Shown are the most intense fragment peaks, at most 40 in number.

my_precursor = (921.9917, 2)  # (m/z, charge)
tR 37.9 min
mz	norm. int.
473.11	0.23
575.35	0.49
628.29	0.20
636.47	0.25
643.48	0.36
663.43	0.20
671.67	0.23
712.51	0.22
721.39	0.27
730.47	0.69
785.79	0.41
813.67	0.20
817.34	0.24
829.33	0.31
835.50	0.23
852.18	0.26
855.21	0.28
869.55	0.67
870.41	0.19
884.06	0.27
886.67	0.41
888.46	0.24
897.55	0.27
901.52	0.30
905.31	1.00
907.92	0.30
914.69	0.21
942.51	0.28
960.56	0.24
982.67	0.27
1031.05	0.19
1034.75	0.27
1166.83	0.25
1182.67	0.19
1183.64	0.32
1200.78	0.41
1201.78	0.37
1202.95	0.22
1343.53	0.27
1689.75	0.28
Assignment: (ac)-MNNAGLNSEKVAALIQK - 99%
Mods: acetylation on the N-terminus
Monoisotopic mass: 1841.9669 Da
Cleavages seen: 4 of 16
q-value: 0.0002
From protein: Bleomycin hydrolase (Blmh, P70645)
Residues: 1-17
Precursor neutral mass: 1841.969 Da
Assigned peaks: 473.11 = b4, 636.47 = b12^2, 643.48 = y6 or b6, 712.51 = y14-H2O^2, 835.50 = y16^2, 982.67 = y9-NH3, 1182.67 = b11-H2O, 1183.64 = b11-NH3 or y11-NH3, 1200.78 = y11, 1201.78 = y11 iso1

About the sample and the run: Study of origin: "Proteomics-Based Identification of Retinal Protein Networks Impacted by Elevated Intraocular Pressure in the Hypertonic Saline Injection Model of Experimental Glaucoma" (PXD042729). The origin of the sample is Rattus norvegicus. Conditions of this sample: strain: Brown Norway; material: retina. Digestion enzyme: trypsin. Instrument = LTQ Orbitrap Velos. MS2 resolution: low (0.5 m/z tolerance).